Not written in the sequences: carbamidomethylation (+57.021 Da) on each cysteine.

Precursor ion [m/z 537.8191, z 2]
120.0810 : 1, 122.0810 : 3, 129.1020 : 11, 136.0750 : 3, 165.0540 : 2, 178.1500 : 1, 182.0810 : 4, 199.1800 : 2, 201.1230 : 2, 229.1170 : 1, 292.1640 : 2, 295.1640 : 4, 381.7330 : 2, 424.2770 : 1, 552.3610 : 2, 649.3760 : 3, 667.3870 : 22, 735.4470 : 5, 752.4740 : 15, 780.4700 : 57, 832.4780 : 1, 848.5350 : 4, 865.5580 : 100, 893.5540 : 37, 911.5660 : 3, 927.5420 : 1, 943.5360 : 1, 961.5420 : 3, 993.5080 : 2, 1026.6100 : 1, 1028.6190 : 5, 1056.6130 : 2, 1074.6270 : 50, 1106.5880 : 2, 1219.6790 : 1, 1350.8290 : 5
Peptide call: LPRGKDLIY
How sure: 0.99
Theoretical neutral mass: 1073.6233 Da; Precursor error: +0.3 ppm; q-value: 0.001; From protein: F-box/LRR-repeat protein 5 (FBXL5, Q9UKA1); Residues whose order the peaks leave open: P2-K5
Annotated peaks: 136.08 immonium Y, 182.08 y1, 295.16 y2, 381.73 b7-H2O++, 552.36 b5, 649.38 b6-H2O, 667.39 b6, 752.47 a7, 780.47 b7, 865.56 a8, 893.55 b8, 943.54 y8-H2O, 961.54 y8, 1074.63 precursor

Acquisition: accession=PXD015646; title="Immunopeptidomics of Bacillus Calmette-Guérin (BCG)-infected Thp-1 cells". Sample details: organism: Homo sapiens infected with Mycobacterium bovis BCG; strain: THP-1; material: macrophage-like cells (PMA-differentiated); treatment: infection with BCG-GFP; extract: HLA class I-bound peptides (W6/32 immunoprecipitation); fraction: pooled odd HPLC fractions. Was there a digestion step? No, the peptides were measured without protease treatment. The instrument was Orbitrap Fusion Lumos.